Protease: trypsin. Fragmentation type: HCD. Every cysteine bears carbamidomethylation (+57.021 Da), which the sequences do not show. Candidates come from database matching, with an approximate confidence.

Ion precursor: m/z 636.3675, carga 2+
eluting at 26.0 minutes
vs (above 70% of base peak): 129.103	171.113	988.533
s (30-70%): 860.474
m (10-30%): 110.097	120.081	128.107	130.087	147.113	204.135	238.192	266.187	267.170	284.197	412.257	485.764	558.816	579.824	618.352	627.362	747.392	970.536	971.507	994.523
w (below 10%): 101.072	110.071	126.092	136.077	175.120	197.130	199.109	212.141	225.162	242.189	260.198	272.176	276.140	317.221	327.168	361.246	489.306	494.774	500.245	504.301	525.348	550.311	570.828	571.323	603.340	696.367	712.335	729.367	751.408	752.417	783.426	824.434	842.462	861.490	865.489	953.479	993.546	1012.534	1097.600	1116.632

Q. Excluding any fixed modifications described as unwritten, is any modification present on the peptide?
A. Yes, the peptide has acetylation on the N-terminus.

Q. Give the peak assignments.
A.
y1	147.113
y2	260.198
y3	361.246
y4	489.306
y5	618.352
y6	747.392
y7	860.474
y8	988.533
y8(2+)	494.774
y9	1116.632
y9(2+)	558.816
b2	284.197
b3	412.257
b6	783.426
b8	1012.534
y1-H2O	129.103
y1-NH3	130.087
y2-H2O	242.189
y7-H2O	842.462
y8-NH3	971.507
y8-H2O(2+)	485.764
y9-NH3(2+)	550.311
b2-H2O	266.187
b2-NH3	267.170
b8-H2O	994.523
a1	128.107
parent-H2O(2+)	627.362
immonium Q	101.072

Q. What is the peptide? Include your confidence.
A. (ac)-LKQIEEQTIK - 0.99

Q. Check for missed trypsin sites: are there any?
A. Yes, 1; the enzyme did not cut after K2.

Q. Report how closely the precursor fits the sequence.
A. With a calculated m/z of 636.3639, the error comes to +5.6 ppm.

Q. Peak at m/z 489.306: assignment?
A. Ion: y4. m/z: 489.306. Corresponds to the last 4 residues (QTIK), charge 1+.